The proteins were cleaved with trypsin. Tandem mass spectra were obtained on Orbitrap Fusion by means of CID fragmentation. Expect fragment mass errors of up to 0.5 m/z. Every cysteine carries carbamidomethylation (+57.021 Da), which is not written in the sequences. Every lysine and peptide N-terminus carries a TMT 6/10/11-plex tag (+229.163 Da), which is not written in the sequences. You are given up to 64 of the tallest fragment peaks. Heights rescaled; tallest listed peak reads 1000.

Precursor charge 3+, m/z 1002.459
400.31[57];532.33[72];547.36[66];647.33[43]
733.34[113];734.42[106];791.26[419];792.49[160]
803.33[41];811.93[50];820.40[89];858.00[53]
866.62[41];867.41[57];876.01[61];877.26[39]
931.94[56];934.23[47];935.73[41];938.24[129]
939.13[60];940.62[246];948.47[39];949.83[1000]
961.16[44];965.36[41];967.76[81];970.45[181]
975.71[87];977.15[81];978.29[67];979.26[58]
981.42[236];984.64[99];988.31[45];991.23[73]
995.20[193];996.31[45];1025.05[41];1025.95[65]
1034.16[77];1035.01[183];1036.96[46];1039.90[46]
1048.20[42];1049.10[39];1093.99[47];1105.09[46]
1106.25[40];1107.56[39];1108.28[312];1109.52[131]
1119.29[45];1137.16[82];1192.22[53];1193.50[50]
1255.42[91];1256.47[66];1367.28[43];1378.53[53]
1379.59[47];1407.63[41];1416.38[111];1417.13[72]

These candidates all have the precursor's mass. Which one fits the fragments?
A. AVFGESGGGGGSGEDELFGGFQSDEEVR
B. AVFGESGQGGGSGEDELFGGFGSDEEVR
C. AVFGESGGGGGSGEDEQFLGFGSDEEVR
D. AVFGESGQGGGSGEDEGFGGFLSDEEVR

Answer C: AVFGESGGGGGSGEDEQFLGFGSDEEVR. b and y ions with a match: 16 for A, 13 for B, 21 for C and 12 for D.

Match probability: 0.99
Fragment assignments:
m/z 949.83: b18++
m/z 791.26: y7
m/z 1108.28: y10
m/z 940.62: b18-H2O++
m/z 995.20: y9
m/z 970.45: y18-H2O++
m/z 938.24: y8
m/z 733.34: b5
m/z 1416.38: b27++
m/z 1255.42: y11
m/z 820.40: b6
m/z 1137.16: y23++
m/z 532.33: y4
m/z 547.36: b3
m/z 1256.47: y11 13C
m/z 876.01: b17++
m/z 939.13: y8 13C
m/z 400.31: b2
m/z 1378.53: b14
m/z 811.93: b16++
m/z 1379.59: b14 13C
m/z 934.23: b8
m/z 996.31: y9 13C
m/z 647.33: y5